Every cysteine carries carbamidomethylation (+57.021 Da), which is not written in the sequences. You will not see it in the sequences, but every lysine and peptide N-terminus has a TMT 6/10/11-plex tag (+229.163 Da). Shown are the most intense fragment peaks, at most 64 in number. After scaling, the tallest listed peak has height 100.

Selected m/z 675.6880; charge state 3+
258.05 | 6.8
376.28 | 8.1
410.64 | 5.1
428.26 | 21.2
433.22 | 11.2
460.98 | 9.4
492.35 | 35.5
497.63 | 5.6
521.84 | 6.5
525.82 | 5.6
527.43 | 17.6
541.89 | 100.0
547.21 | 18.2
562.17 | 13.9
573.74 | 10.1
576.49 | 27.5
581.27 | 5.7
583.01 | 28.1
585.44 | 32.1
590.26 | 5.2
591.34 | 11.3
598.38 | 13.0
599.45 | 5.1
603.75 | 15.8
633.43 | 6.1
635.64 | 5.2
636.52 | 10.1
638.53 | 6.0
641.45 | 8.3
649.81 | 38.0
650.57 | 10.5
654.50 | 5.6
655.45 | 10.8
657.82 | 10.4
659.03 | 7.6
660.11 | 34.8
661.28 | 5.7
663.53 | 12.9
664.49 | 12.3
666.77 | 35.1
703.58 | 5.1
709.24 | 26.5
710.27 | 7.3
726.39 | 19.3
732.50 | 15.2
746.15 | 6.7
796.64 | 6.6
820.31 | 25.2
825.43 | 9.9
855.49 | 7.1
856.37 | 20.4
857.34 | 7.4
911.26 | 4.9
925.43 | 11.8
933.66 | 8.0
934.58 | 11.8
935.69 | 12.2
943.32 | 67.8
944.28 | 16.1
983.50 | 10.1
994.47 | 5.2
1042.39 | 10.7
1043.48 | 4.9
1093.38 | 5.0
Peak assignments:
  541.89 b8^2+
  943.32 y7
  649.81 b10-H2O^2+
  492.35 b7^2+
  585.44 b9^2+
  709.24 y5
  856.37 y6
  726.39 b5
  527.43 b3
  944.28 y7 isotope
  732.50 b11^2+
  562.17 y4
  598.38 b4
  433.22 y3
  1042.39 y8
  983.50 b7
  857.34 y6 isotope
  710.27 y5 isotope
  855.49 b6
  521.84 y8^2+
  599.45 b4 isotope
  1043.48 y8 isotope
ID: ALLAQEQVSFFEEER
Posterior probability: 99%
Alternatives: none close
Modified residues: only the fixed ones
Calculated monoisotopic mass: 2024.0418 Da
Backbone bonds with an ion: 10 of 14
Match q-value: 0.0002
Protein's organism: Homo sapiens
Residues the ladder does not order: A1-L3, E13-R15

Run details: Organism(s): Homo sapiens. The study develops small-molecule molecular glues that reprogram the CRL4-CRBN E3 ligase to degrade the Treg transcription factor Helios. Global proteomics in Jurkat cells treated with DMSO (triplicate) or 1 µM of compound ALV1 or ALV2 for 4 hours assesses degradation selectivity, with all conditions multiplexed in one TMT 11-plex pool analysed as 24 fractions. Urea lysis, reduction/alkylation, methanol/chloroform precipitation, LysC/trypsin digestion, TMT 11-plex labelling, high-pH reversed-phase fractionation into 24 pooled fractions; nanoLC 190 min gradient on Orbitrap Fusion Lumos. Conditions of this sample: run type: fraction series; strain: Jurkat; material: cells; health: T-cell acute lymphoblastic leukemia cell line; time: 4 hours; tmt channels: vehicle (DMSO) x3, ALV1 1 µM, ALV2 1 µM; fraction: 4. Proteolysis: trypsin. Fragmentation: CID; instrument: Orbitrap Fusion Lumos. MS2 resolution: low (0.5 m/z tolerance).